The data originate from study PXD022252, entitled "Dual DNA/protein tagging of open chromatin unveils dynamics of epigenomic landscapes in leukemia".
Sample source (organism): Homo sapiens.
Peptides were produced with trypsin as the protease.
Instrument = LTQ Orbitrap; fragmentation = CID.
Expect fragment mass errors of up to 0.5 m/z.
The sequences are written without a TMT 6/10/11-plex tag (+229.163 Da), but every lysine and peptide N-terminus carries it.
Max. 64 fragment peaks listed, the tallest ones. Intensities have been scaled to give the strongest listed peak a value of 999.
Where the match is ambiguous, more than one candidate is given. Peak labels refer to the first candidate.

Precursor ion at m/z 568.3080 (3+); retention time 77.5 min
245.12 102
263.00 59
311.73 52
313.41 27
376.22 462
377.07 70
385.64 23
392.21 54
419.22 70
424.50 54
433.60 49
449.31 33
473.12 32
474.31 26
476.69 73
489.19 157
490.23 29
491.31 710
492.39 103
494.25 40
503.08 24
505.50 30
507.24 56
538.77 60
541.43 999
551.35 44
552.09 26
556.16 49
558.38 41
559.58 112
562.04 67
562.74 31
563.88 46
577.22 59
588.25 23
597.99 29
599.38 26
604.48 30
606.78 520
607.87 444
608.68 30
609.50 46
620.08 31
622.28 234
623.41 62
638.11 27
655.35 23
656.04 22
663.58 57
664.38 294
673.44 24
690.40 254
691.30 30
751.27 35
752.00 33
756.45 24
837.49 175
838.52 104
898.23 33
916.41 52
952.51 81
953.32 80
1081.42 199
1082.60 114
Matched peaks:
376.22 y1+ +K
491.31 y2+ +D
622.28 y3+ +M
751.27 y4+ +E
507.24 y6++ +FD
563.88 y7++ +I
577.22 b3+ +SIF
690.40 b4+ +I
837.49 b5+ +F
419.22 b5++
952.51 b6+ +D
476.69 b6++
1081.42 b7+ +E
541.43 b7++
606.78 b8++ +M
664.38 b9++ +D
377.07 y1+ isotope
492.39 y2+ isotope
623.41 y3+ isotope
691.30 b4+ isotope
838.52 b5+ isotope
1082.60 b7+ isotope
Rank 1: SIFIFDEMDK, probability 80%; or SLFLFDEMDK, probability 15%
These differ only by I and L, which have the same mass.
Observed mass: 1701.902 Da